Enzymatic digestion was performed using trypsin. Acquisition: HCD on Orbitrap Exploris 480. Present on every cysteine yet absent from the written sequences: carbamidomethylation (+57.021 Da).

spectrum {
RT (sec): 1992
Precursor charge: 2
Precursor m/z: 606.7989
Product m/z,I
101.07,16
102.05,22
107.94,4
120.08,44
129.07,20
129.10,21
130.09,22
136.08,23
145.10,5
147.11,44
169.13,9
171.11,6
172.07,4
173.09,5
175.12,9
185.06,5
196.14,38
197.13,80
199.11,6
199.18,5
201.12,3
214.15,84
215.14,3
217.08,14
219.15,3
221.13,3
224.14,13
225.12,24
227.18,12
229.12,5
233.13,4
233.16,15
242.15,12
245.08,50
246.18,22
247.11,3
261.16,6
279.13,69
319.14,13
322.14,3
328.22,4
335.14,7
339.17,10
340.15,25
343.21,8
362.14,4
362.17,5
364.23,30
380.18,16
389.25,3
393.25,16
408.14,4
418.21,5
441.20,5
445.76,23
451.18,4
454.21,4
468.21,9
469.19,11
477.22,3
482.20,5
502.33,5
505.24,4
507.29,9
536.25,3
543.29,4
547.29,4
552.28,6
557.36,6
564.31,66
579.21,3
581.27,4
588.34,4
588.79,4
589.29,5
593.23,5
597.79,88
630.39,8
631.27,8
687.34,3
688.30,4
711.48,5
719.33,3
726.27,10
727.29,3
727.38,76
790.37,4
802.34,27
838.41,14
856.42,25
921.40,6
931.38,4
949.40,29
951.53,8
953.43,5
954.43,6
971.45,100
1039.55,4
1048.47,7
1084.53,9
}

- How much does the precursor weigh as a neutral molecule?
  1211.583 Da, the result of (m/z minus 1.00728) times 2.

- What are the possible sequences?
  QIDEYGNFVK (prob. 99%)

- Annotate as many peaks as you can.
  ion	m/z
y8	971.45
precursor-H2O²⁺	597.79
a2	214.15
y6	727.38
y5	564.31
DE internal	245.08
imm(F)	120.08
y1	147.11
b8-H2O	949.40
b7-H2O	802.34
y7	856.42
b3-NH3	340.15
b2-NH3	225.12
imm(Y)	136.08
imm(E)	102.05
y1-NH3	130.09
y2	246.18
y1-H2O	129.10
a1	101.07
y3	393.25
y7-H2O	838.41
DE-CO internal	217.08
b2-H2O	224.14
GNF internal	319.14
b2	242.15
b4-NH3	469.19
b3-H2O	339.17
y9	1084.53
b4-H2O	468.21
y4	507.29
b5-H2O	631.27
b9-H2O	1048.47
YGN internal	335.14
y8-NH3	954.43
y8-H2O	953.43
GNFV internal	418.21
YGNF internal	482.20
ID internal	229.12
y5-NH3	547.29
b6-H2O	688.30
GN internal	172.07
DEY internal	408.14
y8-H2O²⁺	477.22
ID-CO internal	201.12
Probably co-isolated: GDHFGSCVAVADVTGDGR/3 at m/z 607.27, with y1 175.12, y5 505.24, y7 719.33, y8 790.37, b9 931.38